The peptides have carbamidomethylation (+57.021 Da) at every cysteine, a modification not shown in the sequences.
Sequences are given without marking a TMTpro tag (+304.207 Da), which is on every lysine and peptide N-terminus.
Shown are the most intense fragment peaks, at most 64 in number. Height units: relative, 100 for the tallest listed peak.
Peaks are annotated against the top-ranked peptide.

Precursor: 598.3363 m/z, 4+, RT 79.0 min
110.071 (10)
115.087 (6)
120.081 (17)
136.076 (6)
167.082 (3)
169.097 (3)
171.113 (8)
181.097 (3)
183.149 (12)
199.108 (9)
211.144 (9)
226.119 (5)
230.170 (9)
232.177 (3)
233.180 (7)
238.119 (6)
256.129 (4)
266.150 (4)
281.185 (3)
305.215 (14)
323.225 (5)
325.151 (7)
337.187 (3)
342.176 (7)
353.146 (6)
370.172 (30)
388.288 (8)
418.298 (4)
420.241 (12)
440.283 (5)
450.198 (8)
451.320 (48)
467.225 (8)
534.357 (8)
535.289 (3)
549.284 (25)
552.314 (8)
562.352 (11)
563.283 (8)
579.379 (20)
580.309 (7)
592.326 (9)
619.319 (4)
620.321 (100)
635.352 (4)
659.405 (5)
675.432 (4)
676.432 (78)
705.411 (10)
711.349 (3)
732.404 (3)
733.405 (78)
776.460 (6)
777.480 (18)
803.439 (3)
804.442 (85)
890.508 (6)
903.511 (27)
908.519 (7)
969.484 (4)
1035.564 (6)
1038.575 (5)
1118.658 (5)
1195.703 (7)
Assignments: 451.320 -> y1 +K, 579.379 -> y2 +Q, 676.432 -> y3 +P, 777.480 -> y4 +T, 908.519 -> y5 +M, 1118.658 -> y7 +PL, 420.241 -> b1 +D, 549.284 -> b2 +E, 620.321 -> b3 +A, 733.405 -> b4 +L, 804.442 -> b5 +A, 903.511 -> b6 +V, 562.352 -> y2-NH3, 659.405 -> y3-NH3, 890.508 -> y5-H2O, 592.326 -> a3, 705.411 -> a4, 171.113 -> int. AV, 181.097 -> int. PT-H2O, 183.149 -> int. PL-CO, 199.108 -> int. PT, 211.144 -> int. PL, 226.119 -> int. PQ, 238.119 -> int. PTG-H2O, 256.129 -> int. PTG, 370.172 -> int. PTGN, 467.225 -> int. PTGNP, 580.309 -> int. PTGNPL, 305.215 -> intact tag
Top hit: DEALAVPTGNPLMTPQK
Confidence: 99%
Monoisotopic mass: 2389.3172 Da
Error: -0.5 ppm
Intensity explained: 77%
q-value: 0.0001
Protein match: Dedicator of cytokinesis 9 (Dock9, F1LSM8)
Organism: Rattus norvegicus
Stretches of unproven order: P7-N10, P11-L12

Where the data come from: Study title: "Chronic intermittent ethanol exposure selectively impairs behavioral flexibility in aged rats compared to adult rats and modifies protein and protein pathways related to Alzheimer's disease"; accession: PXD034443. The origin of the sample is Rattus norvegicus. Protein cleavage by trypsin. Measured on Q Exactive HF.